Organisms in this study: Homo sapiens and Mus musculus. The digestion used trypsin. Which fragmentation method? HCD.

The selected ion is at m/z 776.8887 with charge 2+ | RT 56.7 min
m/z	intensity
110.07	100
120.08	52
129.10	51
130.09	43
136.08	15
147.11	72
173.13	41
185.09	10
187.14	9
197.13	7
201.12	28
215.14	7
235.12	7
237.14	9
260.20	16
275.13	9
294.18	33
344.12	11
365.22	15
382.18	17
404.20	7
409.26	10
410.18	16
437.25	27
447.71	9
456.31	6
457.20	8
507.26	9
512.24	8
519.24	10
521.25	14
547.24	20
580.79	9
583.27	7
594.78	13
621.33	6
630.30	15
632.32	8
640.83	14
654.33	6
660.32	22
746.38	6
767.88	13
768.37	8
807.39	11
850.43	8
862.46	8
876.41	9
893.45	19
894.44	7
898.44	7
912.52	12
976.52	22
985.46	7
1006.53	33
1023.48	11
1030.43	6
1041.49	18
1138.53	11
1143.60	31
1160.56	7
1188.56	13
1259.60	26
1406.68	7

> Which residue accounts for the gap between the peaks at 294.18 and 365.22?
That is a gap of 71.04, so it matches alanine (A) (residue mass 71.04).

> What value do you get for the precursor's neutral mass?
From (m/z − 1.00728) × 2 we get 1551.763 Da.

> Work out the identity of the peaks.
y1 at 147.11; y2 at 294.18; y3 at 365.22; y6 at 746.38; y7 at 893.45; y8 at 1006.53; y9 at 1143.60; y10(2+) at 640.83; b4 at 410.18; b5 at 547.24; b6 at 660.32; b7 at 807.39; b7(2+) at 404.20; b8 at 894.44; b8(2+) at 447.71; b9 at 1041.49; b9(2+) at 521.25; b10 at 1188.56; b10(2+) at 594.78; b11 at 1259.60; b11(2+) at 630.30; b12 at 1406.68; y1-18 at 129.10; y1-17 at 130.09; y10-17(2+) at 632.32; b8-18 at 876.41; b9-18 at 1023.48; b9-18(2+) at 512.24; a4 at 382.18; a5 at 519.24; a10 at 1160.56; prec-18(2+) at 767.88; prec-17(2+) at 768.37; int(HH) at 275.13; imm(H) at 110.07; imm(F) at 120.08

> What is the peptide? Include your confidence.
  SGQHHIFSFFAFK	99%

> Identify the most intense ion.
At m/z 110.07 the ion is imm(H), which denotes the immonium ion of histidine.

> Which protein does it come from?
Ankyrin-2 (ANK2, Q01484, Homo sapiens), residues 1395 to 1407; the same sequence is also encoded elsewhere (other genes: 1).

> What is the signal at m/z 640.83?
mz=640.83; ion=y10(2+); description=the last 10 residues (HHIFSFFAFK), charge 2+

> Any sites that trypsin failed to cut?
The peptide contains none.